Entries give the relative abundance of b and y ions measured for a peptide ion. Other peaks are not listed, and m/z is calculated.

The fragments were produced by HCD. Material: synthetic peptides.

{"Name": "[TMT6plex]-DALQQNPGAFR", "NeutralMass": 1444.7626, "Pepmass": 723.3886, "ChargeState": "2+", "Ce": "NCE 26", "moz": [175.119,322.187,345.197,393.224,416.234,450.246,529.318,547.299,657.377,661.342,785.435,789.400,899.478,917.459,1030.543,1053.553,1101.580,1124.590,1271.658], "relInt": [54,9,68,6,36,15,47,62,41,26,36,31,100,34,29,8,60,23,26], "ann": ["y1","y2","b1","y3","b2","y4","b3","y5","b4","y6","b5","y7","b6","y8","y9","b8","y10","b9","b10"]}

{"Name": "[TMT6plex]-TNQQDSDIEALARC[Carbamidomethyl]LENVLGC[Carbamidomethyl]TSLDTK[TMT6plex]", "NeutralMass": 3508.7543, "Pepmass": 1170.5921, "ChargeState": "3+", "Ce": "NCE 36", "moz": [331.218,376.276,445.261,477.323,573.319,592.350,701.378,705.434,792.466,816.405,836.429,893.514,903.437,916.444,972.986,1018.464,1033.532,1037.507,1053.545,1094.529,1110.566,1125.593,1131.548,1144.063,1190.114,1200.605,1223.650,1229.116,1246.656,1260.591,1322.719,1331.628,1347.686,1403.171,1405.199,1436.762,1444.712,1459.713,1469.228,1515.749,1517.226,1590.279], "relInt": [14,38,11,100,11,18,10,8,10,50,11,12,4,4,4,45,4,18,6,22,34,25,11,17,5,24,25,8,46,17,7,13,35,6,8,14,6,5,5,5,30,5], "ann": ["b1","y1","b2","y2","b3","y3","b4","y4","y5","b5","b13^2","y6","b6","b14^2","b15^2","b7","y16^2","b16^2","y7","b17^2","y8","y18^2","b8","b18^2","y19^2","b19^2","y9","b20^2","y20^2","b9","y10","b10","y22^2","b23^2","y23^2","y11","b11","b24^2","y24^2","b12","b25^2","y26^2"]}

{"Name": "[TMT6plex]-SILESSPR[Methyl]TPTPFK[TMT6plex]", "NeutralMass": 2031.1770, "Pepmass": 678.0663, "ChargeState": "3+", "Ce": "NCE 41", "moz": [310.702,317.202,376.276,430.286,523.344,543.370,557.327,593.861,620.397,637.377,672.413,680.893,721.445,759.445,801.956,818.497,846.477,858.498,919.545], "relInt": [17,53,59,54,24,34,8,23,100,4,64,14,15,24,12,55,31,5,14], "ann": ["y3^2","b1","y1","b2","y2","b3","b8^2","y8^2","y3","y9^2","b4","y10^2","y4","b5","y12^2","y5","b6","y13^2","y6"]}

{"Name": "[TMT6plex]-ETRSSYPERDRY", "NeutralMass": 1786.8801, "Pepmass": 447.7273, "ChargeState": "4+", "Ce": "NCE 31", "moz": [182.081,227.108,305.159,308.684,338.182,352.200,359.213,395.716,418.206,443.550,445.900,453.209,460.260,477.232,484.242,499.738,525.775,536.276,543.254,586.770,590.296,668.346,725.860], "relInt": [1,1,10,7,10,3,35,21,12,2,5,7,8,100,17,8,2,3,13,29,13,1,1], "ann": ["y1","y3^2","y4^2","b3^2","y2","b4^2","b1","b5^2","y6^2","y10^3","b9^3","y3","b2","y11^3","b10^3","y7^2","b7^2","b11^3","y8^2","y9^2","b8^2","b9^2","b10^2"]}

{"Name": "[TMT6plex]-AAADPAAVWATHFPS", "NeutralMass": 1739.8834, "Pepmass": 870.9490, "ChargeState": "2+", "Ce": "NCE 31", "moz": [203.103,301.207,350.171,372.244,443.282,487.230,558.308,588.278,655.361,659.315,696.367,726.398,769.901,797.435,818.428,845.394,896.504,1082.583,1153.620,1183.589,1254.668], "relInt": [14,9,19,7,8,14,100,6,1,4,71,10,83,39,2,3,78,13,18,6,30], "ann": ["y2","b1","y3","b2","b3","y4","b4","y5","b5","y6","b12^2","b6","b13^2","b7","b14^2","y7","b8","b9","b10","y11","b11"]}

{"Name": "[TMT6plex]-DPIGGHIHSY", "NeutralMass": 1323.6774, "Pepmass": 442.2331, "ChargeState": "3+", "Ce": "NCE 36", "moz": [182.081,269.113,328.661,345.197,403.722,406.172,442.250,519.256,555.334,612.355,656.315,669.377,770.358,806.436,919.520], "relInt": [14,7,1,100,8,15,55,2,5,6,1,21,4,12,2], "ann": ["y1","y2","y5^2","b1","b6^2","y3","b2","y4","b3","b4","y5","b5","y7","b6","b7"]}

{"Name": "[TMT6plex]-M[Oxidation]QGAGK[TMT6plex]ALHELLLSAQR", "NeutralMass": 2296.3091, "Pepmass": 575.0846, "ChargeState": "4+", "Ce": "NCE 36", "moz": [175.119,287.669,303.178,374.215,377.206,456.932,461.247,499.946,505.264,524.305,533.804,537.641,559.823,562.286,574.331,575.336,598.358,613.031,616.365,633.323,684.895,687.415,749.416,800.499,805.958,833.004,862.500,929.541,1066.600], "relInt": [17,1,3,12,2,57,61,100,1,18,11,38,56,3,85,84,1,2,80,1,11,70,8,53,3,1,1,34,8], "ann": ["y1","y5^2","y2","y3","b1","b9^3","y4","b10^3","b2","b6^2","y9^2","b11^3","b7^2","b3","y5","b12^3","y15^3","b13^3","b8^2","b4","b9^2","y6","b10^2","y7","b11^2","y13^2","b12^2","y8","y9"]}

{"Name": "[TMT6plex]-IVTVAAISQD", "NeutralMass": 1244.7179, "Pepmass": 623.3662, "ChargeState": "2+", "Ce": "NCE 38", "moz": [134.045,262.103,343.254,349.135,442.323,543.370,642.439,713.476,784.513,897.597,984.629], "relInt": [5,10,19,7,19,31,54,98,100,8,2], "ann": ["y1","y2","b1","y3","b2","b3","b4","b5","b6","b7","b8"]}

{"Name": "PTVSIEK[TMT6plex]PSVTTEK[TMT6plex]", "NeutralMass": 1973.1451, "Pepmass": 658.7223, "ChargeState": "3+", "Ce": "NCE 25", "moz": [199.108,298.176,303.687,376.276,385.208,492.800,495.787,498.292,505.318,541.326,584.842,606.366,627.335,634.377,674.416,684.900,707.414,735.424,738.937,795.479,799.946,806.482,838.995,888.530,893.514,939.053,984.593,990.567], "relInt": [20,11,1,11,11,100,14,5,7,5,4,12,12,11,30,5,29,2,67,23,2,6,70,46,7,19,10,97], "ann": ["b2","b3","y3^2","y1","b4","b7^2","y7^2","b5","y2","b8^2","b9^2","y3","b6","b10^2","y8^2","b11^2","y4","b12^2","y9^2","y10^2","b13^2","y5","y11^2","y12^2","y6","y13^2","b7","y7"]}

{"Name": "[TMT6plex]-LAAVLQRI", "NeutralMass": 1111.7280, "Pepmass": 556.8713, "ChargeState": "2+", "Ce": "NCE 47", "moz": [132.102,288.203,343.254,414.291,416.262,485.328,529.346,584.397,628.414,697.481,699.451,770.488], "relInt": [4,7,33,45,9,100,3,64,2,12,3,13], "ann": ["y1","y2","b1","b2","y3","b3","y4","b4","y5","b5","y6","y7"]}

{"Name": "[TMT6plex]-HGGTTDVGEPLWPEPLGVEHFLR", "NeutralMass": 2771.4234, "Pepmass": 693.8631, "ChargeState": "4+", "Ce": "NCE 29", "moz": [175.119,184.118,212.629,241.140,286.669,288.203,291.664,342.187,367.229,399.701,424.251,429.235,449.235,477.746,481.272,485.777,534.303,542.267,572.330,582.320,590.793,598.825,647.351,683.367,701.373], "relInt": [20,2,2,6,3,6,7,5,21,100,7,8,6,22,13,8,49,12,20,11,8,2,9,9,21], "ann": ["y1","b1^2","b2^2","b3^2","y4^2","y2","b4^2","b5^2","b1","b6^2","b2","y7^2","b7^2","b8^2","b3","y8^2","y9^2","b9^2","y4","b4","b10^2","y10^2","y11^2","b5","y5"]}

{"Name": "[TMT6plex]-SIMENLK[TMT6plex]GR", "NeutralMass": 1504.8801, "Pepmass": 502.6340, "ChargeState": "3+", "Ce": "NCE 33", "moz": [175.119,232.140,295.203,317.202,351.745,408.766,430.286,473.288,538.808,561.327,589.398,595.350,637.881,666.391,690.369,804.412,917.496,1076.608], "relInt": [33,8,4,15,11,100,44,5,18,43,3,22,42,51,54,24,4,3], "ann": ["y1","y2","y3^2","b1","y4^2","y5^2","b2","y6^2","y7^2","b3","y3","y8^2","b7^2","b8^2","b4","b5","b6","y7"]}

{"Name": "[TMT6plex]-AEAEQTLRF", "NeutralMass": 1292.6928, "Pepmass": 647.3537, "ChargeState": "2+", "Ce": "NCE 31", "moz": [166.086,301.207,430.250,435.271,501.287,564.814,630.330,664.378,758.388,793.420,859.436,864.457,972.520,993.500], "relInt": [6,28,38,11,40,90,100,50,60,20,83,51,36,48], "ann": ["y1","b1","b2","y3","b3","b8^2","b4","y5","b5","y6","b6","y7","b7","y8"]}

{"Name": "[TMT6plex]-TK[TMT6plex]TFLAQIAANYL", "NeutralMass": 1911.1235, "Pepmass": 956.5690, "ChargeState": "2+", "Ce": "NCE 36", "moz": [295.165,560.860,624.889,681.431,688.476,716.950,752.469,789.523,809.490,891.022,936.592,1049.676,1120.713,1248.772,1361.856,1432.893], "relInt": [5,25,100,38,2,36,11,2,6,1,4,5,7,9,2,2], "ann": ["y2","b6^2","b7^2","b8^2","b2","b9^2","b10^2","b3","b11^2","b12^2","b4","b5","b6","b7","b8","b9"]}